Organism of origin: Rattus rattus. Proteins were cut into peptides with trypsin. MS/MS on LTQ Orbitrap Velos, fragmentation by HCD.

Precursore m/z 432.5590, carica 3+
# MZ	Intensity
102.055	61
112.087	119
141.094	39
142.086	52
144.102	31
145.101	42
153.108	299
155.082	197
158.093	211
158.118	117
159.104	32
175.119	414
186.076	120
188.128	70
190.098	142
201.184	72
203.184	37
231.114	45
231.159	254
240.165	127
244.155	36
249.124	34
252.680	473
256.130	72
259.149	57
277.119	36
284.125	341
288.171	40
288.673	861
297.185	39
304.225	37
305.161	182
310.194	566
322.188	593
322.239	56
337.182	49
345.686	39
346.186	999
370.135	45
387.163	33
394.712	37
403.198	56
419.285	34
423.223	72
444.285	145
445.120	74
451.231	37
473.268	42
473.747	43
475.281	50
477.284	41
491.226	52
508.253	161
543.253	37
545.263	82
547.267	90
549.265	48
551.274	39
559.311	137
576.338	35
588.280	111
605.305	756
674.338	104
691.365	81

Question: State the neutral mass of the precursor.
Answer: It is 1294.655 Da, since (m/z − 1.00728) × 3 gives that value.

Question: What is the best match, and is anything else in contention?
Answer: (itraq8)-RDDPGEFR (99%)

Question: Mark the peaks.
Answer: 102.055 -> imm E, 112.087 -> imm R-17, 155.082 -> internal PG, 158.093 -> y1-17, 175.119 -> y1, 231.159 -> b1^2, 249.124 -> internal EF-28, 277.119 -> internal EF, 284.125 -> internal PGE, 288.673 -> b2^2, 305.161 -> y2-17, 322.188 -> y2, 337.182 -> b3-18^2, 346.186 -> b3^2, 394.712 -> b4^2, 423.223 -> b5^2, 451.231 -> y3, 491.226 -> y4-17, 508.253 -> y4, 559.311 -> b2-17, 576.338 -> b2, 588.280 -> y5-17, 605.305 -> y5, 674.338 -> b3-17, 691.365 -> b3